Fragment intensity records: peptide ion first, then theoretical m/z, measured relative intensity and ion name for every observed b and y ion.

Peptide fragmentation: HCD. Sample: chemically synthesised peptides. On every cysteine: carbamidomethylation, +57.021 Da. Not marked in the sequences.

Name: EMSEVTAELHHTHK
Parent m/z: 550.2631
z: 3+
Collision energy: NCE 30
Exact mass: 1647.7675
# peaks
147.11/0.41 [y1];
261.09/0.05 [b2];
284.17/0.06 [y2];
385.22/0.15 [y3];
386.71/0.05 [y6(2+)];
451.24/0.17 [y7(2+)];
486.75/0.35 [y8(2+)];
522.28/0.19 [y4];
537.28/1.00 [y9(2+)];
586.81/0.84 [y10(2+)];
651.33/0.39 [y11(2+)];
659.34/0.22 [y5];
694.85/0.99 [y12(2+)];
772.42/0.20 [y6];
901.46/0.24 [y7];
972.50/0.17 [y8];
1073.55/0.08 [y9]

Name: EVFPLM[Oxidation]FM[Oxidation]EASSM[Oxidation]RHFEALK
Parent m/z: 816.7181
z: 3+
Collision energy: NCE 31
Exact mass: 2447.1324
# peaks
147.11/0.34 [y1];
229.12/1.00 [b2];
260.20/0.17 [y2];
331.23/0.21 [y3];
376.19/0.05 [b3];
460.28/0.06 [y4];
607.34/0.06 [y5];
646.82/0.06 [y11(2+)];
744.40/0.06 [y6];
858.40/0.32 [y14(2+)];
931.92/0.46 [y15(2+)];
988.46/0.19 [y16(2+)];
1036.98/0.39 [y17(2+)];
1110.52/0.26 [y18(2+)];
1292.64/0.06 [y11]

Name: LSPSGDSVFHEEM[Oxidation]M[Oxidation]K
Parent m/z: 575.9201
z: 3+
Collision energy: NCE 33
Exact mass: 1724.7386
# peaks
147.11/0.10 [y1];
201.12/0.51 [b2];
294.15/0.10 [y2];
350.14/0.01 [y5(2+)];
418.67/0.15 [y6(2+)];
441.18/0.07 [y3];
442.23/0.01 [b5];
492.20/0.11 [y7(2+)];
541.74/0.03 [y8(2+)];
570.23/0.09 [y4];
578.77/0.01 [b11(2+)];
585.25/0.16 [y9(2+)];
642.77/0.06 [y10(2+)];
643.29/0.04 [b12(2+)];
644.29/0.02 [b7];
671.28/0.41 [y11(2+)];
714.79/1.00 [y12(2+)];
763.32/0.54 [y13(2+)];
806.83/0.08 [y14(2+)];
836.33/0.19 [y6];
983.40/0.15 [y7];
1082.46/0.03 [y8];
1169.50/0.03 [y9];
1341.54/0.01 [y11];
1428.58/0.02 [y12]

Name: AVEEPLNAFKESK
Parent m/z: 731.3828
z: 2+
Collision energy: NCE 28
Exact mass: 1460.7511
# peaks
147.11/0.09 [y1];
171.11/0.34 [b2];
234.14/0.16 [y2];
300.16/0.30 [b3];
363.19/0.03 [y3];
429.20/0.16 [b4];
491.28/0.06 [y4];
517.29/0.38 [y9(2+)];
581.81/0.09 [y10(2+)];
638.35/0.07 [y5];
639.33/0.02 [b6];
646.33/0.37 [y11(2+)];
695.86/0.08 [y12(2+)];
709.39/0.14 [y6];
753.38/0.02 [b7];
823.43/0.13 [y7];
824.41/0.02 [b8];
936.51/0.05 [y8];
971.48/0.03 [b9];
1033.57/1.00 [y9];
1162.61/0.17 [y10];
1228.62/0.07 [b11];
1291.65/0.22 [y11]

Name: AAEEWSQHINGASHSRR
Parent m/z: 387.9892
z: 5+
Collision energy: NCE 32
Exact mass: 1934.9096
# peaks
143.08/0.44 [b2];
175.12/0.52 [y1];
272.12/0.15 [b3];
278.16/0.08 [y4(2+)];
321.68/0.18 [y5(2+)];
357.19/0.05 [y6(2+)];
378.87/0.50 [y10(3+)];
385.70/0.23 [y7(2+)];
418.25/0.03 [y3];
442.73/0.87 [y8(2+)];
450.56/0.21 [y12(3+)];
470.20/0.02 [b8(2+)];
499.27/1.00 [y9(2+)];
567.80/0.77 [y10(2+)];
631.83/0.06 [y11(2+)];
675.34/0.17 [y12(2+)];
884.44/0.03 [y8]

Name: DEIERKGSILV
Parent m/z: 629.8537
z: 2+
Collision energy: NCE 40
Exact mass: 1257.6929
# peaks
118.09/0.13 [y1];
231.17/0.37 [y2];
245.08/1.00 [b2];
358.16/0.12 [b3];
414.71/0.04 [b7(2+)];
458.23/0.15 [b8(2+)];
487.20/0.03 [b4];
507.82/0.01 [y9(2+)];
514.77/0.05 [b9(2+)];
571.31/0.02 [b10(2+)];
572.34/0.01 [y10(2+)];
616.40/0.02 [y6];
643.30/0.10 [b5];
771.40/0.10 [b6];
828.42/0.10 [b7];
901.55/0.14 [y8];
915.45/0.31 [b8];
1014.63/0.08 [y9];
1028.54/0.17 [b9];
1141.62/0.02 [b10]

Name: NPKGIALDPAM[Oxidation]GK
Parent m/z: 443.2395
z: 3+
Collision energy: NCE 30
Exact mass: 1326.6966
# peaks
147.11/0.04 [y1];
204.13/0.05 [y2];
212.10/0.02 [b2];
260.13/0.67 [y5(2+)];
291.17/0.03 [b6(2+)];
317.65/0.06 [y6(2+)];
340.20/0.04 [b3];
347.72/0.01 [b7(2+)];
351.17/0.16 [y3];
397.22/0.07 [b4];
405.23/0.02 [b8(2+)];
422.21/0.23 [y4];
510.30/0.15 [b5];
519.26/1.00 [y5];
581.34/0.61 [b6];
607.33/0.01 [y12(2+)];
634.29/0.18 [y6];
694.42/0.09 [b7];
747.37/0.02 [y7];
809.45/0.05 [b8];
818.41/0.01 [y8]

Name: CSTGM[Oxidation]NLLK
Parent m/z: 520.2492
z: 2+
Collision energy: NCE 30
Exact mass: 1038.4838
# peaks
147.11/0.75 [y1];
244.17/0.12 [y4(2+)];
248.07/0.42 [b2];
260.20/0.37 [y2];
349.12/0.06 [b3];
373.28/0.05 [y3];
396.72/0.05 [y7(2+)];
487.32/0.14 [y4];
634.36/0.13 [y5];
667.22/0.06 [b6];
691.38/0.62 [y6];
780.30/0.04 [b7];
792.43/1.00 [y7];
879.46/0.34 [y8]

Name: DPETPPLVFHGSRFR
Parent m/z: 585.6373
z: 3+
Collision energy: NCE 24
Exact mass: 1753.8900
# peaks
175.12/0.01 [y1];
213.09/0.09 [b2];
342.13/0.12 [b3];
380.20/0.01 [y6(2+)];
443.18/0.16 [b4];
453.74/0.01 [y7(2+)];
503.27/0.01 [y8(2+)];
540.23/0.01 [b5];
559.81/0.01 [y9(2+)];
608.34/0.08 [y10(2+)];
622.34/0.01 [y5];
656.87/1.00 [y11(2+)];
707.39/0.32 [y12(2+)];
771.91/0.15 [y13(2+)];
820.44/0.01 [y14(2+)]